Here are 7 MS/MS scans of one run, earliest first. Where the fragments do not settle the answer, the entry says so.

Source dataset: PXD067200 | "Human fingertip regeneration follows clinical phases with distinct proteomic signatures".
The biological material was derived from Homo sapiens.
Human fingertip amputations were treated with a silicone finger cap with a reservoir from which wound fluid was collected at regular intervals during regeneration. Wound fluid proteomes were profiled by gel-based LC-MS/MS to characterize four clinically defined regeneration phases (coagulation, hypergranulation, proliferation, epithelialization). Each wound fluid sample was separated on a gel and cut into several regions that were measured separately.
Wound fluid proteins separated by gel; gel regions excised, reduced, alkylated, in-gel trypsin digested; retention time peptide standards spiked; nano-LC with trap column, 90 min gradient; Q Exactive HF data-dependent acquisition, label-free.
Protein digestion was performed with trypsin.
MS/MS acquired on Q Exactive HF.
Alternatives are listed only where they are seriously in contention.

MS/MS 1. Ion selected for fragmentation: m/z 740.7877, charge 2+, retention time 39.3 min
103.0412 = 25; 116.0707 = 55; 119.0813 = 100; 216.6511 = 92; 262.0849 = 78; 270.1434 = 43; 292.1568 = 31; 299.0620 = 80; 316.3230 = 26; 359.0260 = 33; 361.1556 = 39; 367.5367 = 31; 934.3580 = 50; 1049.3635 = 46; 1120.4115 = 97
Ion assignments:
1120.4115  y10
262.0849  b2
934.3580  y8
1049.3635  y9
361.1556  b3
ID: TC(cam)VADESAENC(cam)D(-h2o)K
Confidence: speculative, 20%
Other contenders: TC(cam)VADES(-h2o)AENC(cam)DK [speculative, 5%]; other [fair, 75%]
Too few site-determining ions to place the modification firmly.

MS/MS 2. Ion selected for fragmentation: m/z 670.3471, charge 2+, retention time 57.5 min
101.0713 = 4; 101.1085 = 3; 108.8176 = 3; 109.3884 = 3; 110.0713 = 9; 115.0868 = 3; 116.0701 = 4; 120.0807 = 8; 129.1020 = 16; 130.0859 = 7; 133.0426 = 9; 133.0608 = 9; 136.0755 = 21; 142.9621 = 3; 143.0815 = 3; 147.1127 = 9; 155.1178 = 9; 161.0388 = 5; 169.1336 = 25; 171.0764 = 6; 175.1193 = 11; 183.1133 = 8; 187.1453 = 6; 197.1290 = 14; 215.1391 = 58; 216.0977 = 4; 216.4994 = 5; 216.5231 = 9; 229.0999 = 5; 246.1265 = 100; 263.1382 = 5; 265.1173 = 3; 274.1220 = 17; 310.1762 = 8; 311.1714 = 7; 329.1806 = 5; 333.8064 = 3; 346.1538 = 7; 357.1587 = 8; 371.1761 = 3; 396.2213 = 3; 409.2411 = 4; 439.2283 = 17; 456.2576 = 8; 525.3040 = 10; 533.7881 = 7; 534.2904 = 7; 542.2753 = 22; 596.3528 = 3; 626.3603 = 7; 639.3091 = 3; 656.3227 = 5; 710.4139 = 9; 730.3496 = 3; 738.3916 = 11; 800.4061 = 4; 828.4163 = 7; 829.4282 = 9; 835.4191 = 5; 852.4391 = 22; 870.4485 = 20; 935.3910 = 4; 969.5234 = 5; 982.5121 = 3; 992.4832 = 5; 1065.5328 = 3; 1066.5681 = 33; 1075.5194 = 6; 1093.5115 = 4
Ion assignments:
246.1265  a2
215.1391  y2
1066.5681  y10
542.2753  int PVC(cam)GK
870.4485  y8
274.1220  b2
197.1290  y2-H2O
525.3040  y5
133.0426  a1
710.4139  y7
357.1587  int PVC(cam)
534.2904  y10 2+ 13C
311.1714  y3-H2O
533.7881  y10 2+
346.1538  int C(cam)GK
329.1806  y3
969.5234  y9
371.1761  b3
101.1085  imm(K)
ID: C(cam)LPVC(cam)GKPVNPV
Confidence: firm, 99%
Other contenders: none found

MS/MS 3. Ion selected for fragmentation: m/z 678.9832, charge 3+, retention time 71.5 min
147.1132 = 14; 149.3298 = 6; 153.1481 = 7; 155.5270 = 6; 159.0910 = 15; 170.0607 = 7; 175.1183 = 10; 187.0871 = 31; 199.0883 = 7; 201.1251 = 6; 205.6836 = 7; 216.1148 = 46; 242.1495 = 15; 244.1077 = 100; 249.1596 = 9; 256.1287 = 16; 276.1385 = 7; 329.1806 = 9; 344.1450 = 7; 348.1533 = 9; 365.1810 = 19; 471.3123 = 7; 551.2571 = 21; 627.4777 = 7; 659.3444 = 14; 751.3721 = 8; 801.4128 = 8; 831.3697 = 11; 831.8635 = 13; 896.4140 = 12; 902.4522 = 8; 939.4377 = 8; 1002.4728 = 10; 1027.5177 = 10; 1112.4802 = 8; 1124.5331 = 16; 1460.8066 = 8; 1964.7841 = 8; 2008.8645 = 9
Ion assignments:
244.1077  b2
216.1148  a2
551.2571  y3
365.1810  y2
1124.5331  y9
242.1495  int LQ
159.0910  imm(W)
147.1132  y1
896.4140  y15 2+
831.3697  y14-NH3 2+
348.1533  y2-NH3
329.1806  int LQS
751.3721  y5
276.1385  y3 2+
ID: GWLQSSDHGQTSSLWW(diox)K
Confidence: tentative, 40%
Other contenders: other [tentative, 60%]

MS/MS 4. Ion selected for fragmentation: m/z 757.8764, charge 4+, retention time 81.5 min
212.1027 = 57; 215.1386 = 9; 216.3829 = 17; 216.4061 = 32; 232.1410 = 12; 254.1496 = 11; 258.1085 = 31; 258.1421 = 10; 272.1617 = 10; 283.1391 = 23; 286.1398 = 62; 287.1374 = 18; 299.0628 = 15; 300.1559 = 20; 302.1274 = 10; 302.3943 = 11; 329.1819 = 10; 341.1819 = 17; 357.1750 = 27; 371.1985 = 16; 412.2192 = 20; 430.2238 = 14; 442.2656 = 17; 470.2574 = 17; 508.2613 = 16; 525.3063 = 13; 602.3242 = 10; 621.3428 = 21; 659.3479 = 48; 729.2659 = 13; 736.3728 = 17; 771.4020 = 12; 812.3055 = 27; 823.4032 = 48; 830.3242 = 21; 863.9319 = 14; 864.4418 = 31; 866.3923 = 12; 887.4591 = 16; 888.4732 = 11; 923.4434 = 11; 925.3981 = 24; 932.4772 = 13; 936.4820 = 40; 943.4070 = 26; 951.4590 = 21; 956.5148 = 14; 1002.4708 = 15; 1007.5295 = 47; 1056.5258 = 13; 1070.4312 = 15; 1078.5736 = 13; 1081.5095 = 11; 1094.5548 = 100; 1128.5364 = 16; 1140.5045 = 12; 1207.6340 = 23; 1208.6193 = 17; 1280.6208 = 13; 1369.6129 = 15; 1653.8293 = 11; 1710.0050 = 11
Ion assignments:
1094.5548  y10
286.1398  b3
823.4032  y7
1007.5295  y9
936.4820  y8
258.1085  int ADA
357.1750  b4
283.1391  y2-NH3
1207.6340  y11
621.3428  y5
300.1559  int DAL
442.2656  a5
736.3728  y6
470.2574  b5
508.2613  y4
371.1985  y3
1128.5364  y21-NH3 2+
1002.4708  b20-H2O 2+
254.1496  int ALS-H2O
258.1421  a3
272.1617  int ALS
329.1819  a4
ID: VADALTNAVAHVDDM(ox)PNALSALSDLHAH(ox)K
Confidence: speculative, 30%
Other contenders: VADALTNAVAHVDDM(ox)PNALSALSDLH(ox)AHK [speculative, 5%]; other [fair, 65%]
Too few site-determining ions to place the modification firmly.

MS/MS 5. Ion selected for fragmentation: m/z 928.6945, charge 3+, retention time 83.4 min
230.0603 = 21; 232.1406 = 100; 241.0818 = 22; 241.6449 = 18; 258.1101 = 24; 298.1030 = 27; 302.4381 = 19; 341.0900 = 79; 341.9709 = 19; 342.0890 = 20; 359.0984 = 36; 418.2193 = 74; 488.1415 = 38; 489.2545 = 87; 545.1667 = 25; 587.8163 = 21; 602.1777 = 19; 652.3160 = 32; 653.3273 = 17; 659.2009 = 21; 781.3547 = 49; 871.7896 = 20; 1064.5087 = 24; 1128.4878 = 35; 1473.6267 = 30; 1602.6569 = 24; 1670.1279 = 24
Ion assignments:
232.1406  y2
489.2545  y4
341.0900  b3-H2O
418.2193  y3
781.3547  y6
488.1415  b4
359.0984  b3
1128.4878  y9
652.3160  y5
1473.6267  y12
298.1030  int Q(-nh3)EG
545.1667  b5
1602.6569  y13
1064.5087  y9-CH4SO
241.0818  int Q(-nh3)E
659.2009  b7
230.0603  b2-H2O
602.1777  b6
ID: C(cam)SQ(-nh3)EGGGSGSYEEGC(cam)QSLM(ox)EYAWGR
Confidence: fair, 75%
Other contenders: other [speculative, 25%]

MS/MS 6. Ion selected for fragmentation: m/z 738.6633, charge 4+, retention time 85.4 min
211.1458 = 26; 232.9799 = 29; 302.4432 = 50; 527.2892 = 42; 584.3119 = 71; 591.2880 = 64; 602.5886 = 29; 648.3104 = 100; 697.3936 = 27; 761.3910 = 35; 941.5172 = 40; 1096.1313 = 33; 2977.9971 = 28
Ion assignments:
648.3104  y4
584.3119  b6
761.3910  y5
697.3936  b7
211.1458  int LP
ID: AIDGLNLLPTLLQGRLMDRPIFYYR as its M+3 isotope
Confidence: tentative, 60%
Other contenders: other [tentative, 40%]

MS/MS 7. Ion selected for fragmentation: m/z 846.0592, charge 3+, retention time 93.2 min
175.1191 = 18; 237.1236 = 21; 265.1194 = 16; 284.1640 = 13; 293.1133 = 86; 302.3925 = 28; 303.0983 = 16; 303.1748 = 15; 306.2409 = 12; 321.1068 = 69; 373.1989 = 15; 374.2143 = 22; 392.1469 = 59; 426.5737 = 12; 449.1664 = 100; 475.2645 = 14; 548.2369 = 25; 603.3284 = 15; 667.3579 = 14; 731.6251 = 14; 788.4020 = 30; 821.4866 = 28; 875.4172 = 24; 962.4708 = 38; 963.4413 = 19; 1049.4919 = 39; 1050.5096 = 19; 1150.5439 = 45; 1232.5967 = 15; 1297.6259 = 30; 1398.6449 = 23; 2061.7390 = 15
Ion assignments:
449.1664  b4
293.1133  a2
321.1068  b2
392.1469  b3
1150.5439  y11
1049.4919  y10
962.4708  y9
1297.6259  y12
788.4020  y7
548.2369  b5
875.4172  y8
1398.6449  y13
374.2143  y3
175.1191  y1
303.0983  b2-H2O
603.3284  y5
303.1748  y2
475.2645  y4
ID: (ac)-DYAGVFSDAGLTFTSSSGQQTAQR
Confidence: good, 90%
Other contenders: none found